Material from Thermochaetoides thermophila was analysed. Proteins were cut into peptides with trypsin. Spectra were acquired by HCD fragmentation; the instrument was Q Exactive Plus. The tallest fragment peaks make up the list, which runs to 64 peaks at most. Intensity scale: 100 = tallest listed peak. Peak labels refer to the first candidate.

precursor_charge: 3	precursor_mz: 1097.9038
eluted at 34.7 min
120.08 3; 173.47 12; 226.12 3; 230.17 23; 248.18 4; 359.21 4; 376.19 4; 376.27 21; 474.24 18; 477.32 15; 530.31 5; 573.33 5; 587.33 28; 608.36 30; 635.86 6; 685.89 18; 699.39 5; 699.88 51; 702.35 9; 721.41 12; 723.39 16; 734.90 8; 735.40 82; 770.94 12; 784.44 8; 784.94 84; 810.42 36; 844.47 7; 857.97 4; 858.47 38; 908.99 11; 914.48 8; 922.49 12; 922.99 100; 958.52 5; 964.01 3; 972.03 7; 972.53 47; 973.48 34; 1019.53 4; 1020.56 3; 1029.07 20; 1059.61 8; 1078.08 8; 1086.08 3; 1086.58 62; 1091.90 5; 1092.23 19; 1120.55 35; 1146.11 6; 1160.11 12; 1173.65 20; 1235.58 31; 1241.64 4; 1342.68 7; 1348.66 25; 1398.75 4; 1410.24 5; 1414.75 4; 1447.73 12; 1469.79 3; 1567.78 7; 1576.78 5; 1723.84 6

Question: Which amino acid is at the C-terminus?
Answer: That is lysine (K).

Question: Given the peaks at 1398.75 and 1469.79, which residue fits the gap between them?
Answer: The residue matching the gap of 71.04 is alanine (A), residue mass 71.04.

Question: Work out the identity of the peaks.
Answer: y1+ at 376.27, y2+ at 477.32, y3+ at 608.36, y4+ at 723.39, y5+ at 810.42, y6+ at 973.48, y7+ at 1120.55, y8+ at 1235.58, y9+ at 1348.66, y10+ at 1447.73, y11+ at 1576.78, y12+ at 1723.84, b1+ at 359.21, b2+ at 474.24, b4+ at 702.35, b5+ at 1059.61, b5++ at 530.31, b6+ at 1173.65, b6++ at 587.33, b7++ at 635.86, b8+ at 1398.75, b8++ at 699.88, b9+ at 1469.79, b9++ at 735.40, b10++ at 784.94, b11++ at 858.47, b12++ at 922.99, b13++ at 972.53, b14++ at 1029.07, b15++ at 1086.58, b16++ at 1160.11, b17++ at 1241.64, b19++ at 1342.68, b12-NH3++ at 914.48, b13-NH3++ at 964.01, b14-NH3++ at 1020.56, b15-NH3++ at 1078.08, p-H2O+++ at 1091.90, p-NH3+++ at 1092.23, internal PQ at 226.12, internal VFE at 376.19, imm(F) at 120.08, tag ion at 230.17

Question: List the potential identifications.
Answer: [TMT6plex]-EDVEK[TMT6plex]NPQAVFEVLDFYSDMTK[TMT6plex]
Assignment confidence: 0.99

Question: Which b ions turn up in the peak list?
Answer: b1, b2, b4, b5, b6, b7, b8, b9, b10, b11, b12, b13, b14, b15, b16, b17 and b19.

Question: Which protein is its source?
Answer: non-specific serine/threonine protein kinase (CTHT_0023350, G0S4S4, Chaetomium thermophilum), residues 230 to 251.

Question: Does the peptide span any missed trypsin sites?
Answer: Yes, 1; the enzyme did not cut after K5.